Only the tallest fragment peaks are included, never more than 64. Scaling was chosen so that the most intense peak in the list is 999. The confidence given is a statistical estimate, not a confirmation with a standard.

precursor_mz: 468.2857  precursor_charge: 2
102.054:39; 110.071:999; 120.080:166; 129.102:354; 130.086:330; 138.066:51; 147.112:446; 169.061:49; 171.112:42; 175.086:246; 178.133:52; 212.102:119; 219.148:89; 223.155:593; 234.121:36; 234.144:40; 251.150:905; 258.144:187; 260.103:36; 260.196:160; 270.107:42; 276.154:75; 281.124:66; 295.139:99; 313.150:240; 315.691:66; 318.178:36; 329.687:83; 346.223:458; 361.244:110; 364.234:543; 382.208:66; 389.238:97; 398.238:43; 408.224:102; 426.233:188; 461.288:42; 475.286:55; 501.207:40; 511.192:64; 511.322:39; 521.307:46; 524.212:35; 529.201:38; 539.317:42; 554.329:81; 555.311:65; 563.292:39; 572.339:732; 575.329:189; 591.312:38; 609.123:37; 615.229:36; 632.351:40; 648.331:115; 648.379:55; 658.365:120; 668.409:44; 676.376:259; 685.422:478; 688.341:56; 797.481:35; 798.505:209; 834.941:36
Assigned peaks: 147.112 (y1 +K), 260.196 (y2 +L), 361.244 (y3 +T), 475.286 (y4 +N), 572.339 (y5 +P), 685.422 (y6 +I), 798.505 (y7 +L), 251.150 (b2 +HL), 364.234 (b3 +I), 461.288 (b4 +P), 575.329 (b5 +N), 676.376 (b6 +T), 129.102 (y1-H2O), 130.086 (y1-NH3), 554.329 (y5-H2O), 555.311 (y5-NH3), 346.223 (b3-H2O), 658.365 (b6-H2O), 329.687 (b6-H2O++), 223.155 (a2), 648.379 (a6), 212.102 (int(PN)), 295.139 (int(PNT-H2O)), 313.150 (int(PNT)), 426.233 (int(IPNT)), 110.071 (imm(H))
Best hit: HLIPNTLK
Confidence: confident
Elemental formula: C43H74N12O11 | Mass error: -3.4 ppm | Source protein: Candidate alpha glycosidase Glycoside hydrolase family 13 (Fjoh_1210, A5FKM1) | Residues: 423-430 | Protein's organism: Flavobacterium johnsoniae

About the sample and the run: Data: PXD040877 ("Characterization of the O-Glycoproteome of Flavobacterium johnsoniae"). Derived from Flavobacterium johnsoniae UW101. Proteins were digested with trypsin. MS instrument: Orbitrap Fusion Lumos.